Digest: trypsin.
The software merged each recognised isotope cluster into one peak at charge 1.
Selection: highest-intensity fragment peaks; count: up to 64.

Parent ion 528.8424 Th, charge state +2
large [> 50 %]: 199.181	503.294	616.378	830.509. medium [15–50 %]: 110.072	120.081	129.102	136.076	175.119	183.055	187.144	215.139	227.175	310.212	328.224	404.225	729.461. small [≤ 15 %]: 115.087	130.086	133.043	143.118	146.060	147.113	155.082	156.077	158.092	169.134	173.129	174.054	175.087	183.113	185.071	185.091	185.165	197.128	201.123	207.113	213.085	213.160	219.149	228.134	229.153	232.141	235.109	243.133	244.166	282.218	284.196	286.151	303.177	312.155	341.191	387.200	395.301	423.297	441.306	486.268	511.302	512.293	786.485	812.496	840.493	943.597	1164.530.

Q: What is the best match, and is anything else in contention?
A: LLTLIVTGAR
Match probability: 99%

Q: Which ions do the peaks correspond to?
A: y1 175.119 | y3 303.177 | y4 404.225 | y5 503.294 | y6 616.378 | y7 729.461 | y8 830.509 | y9 943.597 | b2 227.175 | b3 328.224 | b4 441.306 | y1-NH3 158.092 | y3-NH3 286.151 | y4-NH3 387.200 | y5-NH3 486.268 | y8-H2O 812.496 | b3-H2O 310.212 | b4-H2O 423.297 | a2 199.181 | internal VT-CO 173.129 | internal VT-H2O 183.113 | internal IV-CO 185.165 | internal LT-CO 187.144 | internal LT-H2O 197.128 | internal VT 201.123 | internal IV 213.160 | internal LT 215.139

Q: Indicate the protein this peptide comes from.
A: Annexin (SFRICE_029942, A0A2H1W009, Spodoptera frugiperda), residues 152 to 161 (other genes whose proteins hold it: 1).

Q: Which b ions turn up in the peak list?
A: b2, b3 and b4.

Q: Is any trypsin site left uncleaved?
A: Count: 0.